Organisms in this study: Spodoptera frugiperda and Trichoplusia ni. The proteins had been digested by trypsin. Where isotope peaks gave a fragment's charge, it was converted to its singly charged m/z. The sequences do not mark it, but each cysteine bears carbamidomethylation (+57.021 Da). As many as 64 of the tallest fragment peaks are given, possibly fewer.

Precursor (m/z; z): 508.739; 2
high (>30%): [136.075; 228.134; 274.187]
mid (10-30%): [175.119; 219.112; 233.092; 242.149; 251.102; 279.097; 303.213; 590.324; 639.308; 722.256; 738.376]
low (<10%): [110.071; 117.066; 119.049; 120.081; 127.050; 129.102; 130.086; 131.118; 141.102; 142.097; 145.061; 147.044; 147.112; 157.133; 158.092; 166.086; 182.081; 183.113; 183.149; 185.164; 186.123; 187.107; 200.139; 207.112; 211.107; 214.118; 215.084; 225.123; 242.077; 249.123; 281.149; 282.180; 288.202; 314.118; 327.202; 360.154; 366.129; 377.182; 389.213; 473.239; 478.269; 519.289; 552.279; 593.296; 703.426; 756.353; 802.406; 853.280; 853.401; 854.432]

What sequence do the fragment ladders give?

The precursor is at m/z 508.739, its charge is 2+, and its neutral mass is 1015.463 Da.

y ladder, read from the C-terminal end, beginning with water plus a proton (19.018):
y1 175.119: +156.101 = R
y2 274.187: +99.068 = V
y3 389.213: +115.026 = D
y4 552.279: +163.066 = Y
y5 639.308: +87.029 = S
y6 738.376: +99.068 = V
y7 853.401: +115.025 = D
Last y -> MH+ (whole peptide): 163.07 = Y

The peptide that matches is YDVSYDVR, with a calculated mass of 1015.461 Da.

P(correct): 99%
Fragment matches:
Y immonium 136.075
y2 274.187
y1 175.119
a2 251.102
b2 279.097
y5 639.308
y6 738.376
y7 853.401
internal-SYD 366.129
internal-VS 187.107
y1-NH3 158.092
b3-H2O 360.154
y4 552.279
y3 389.213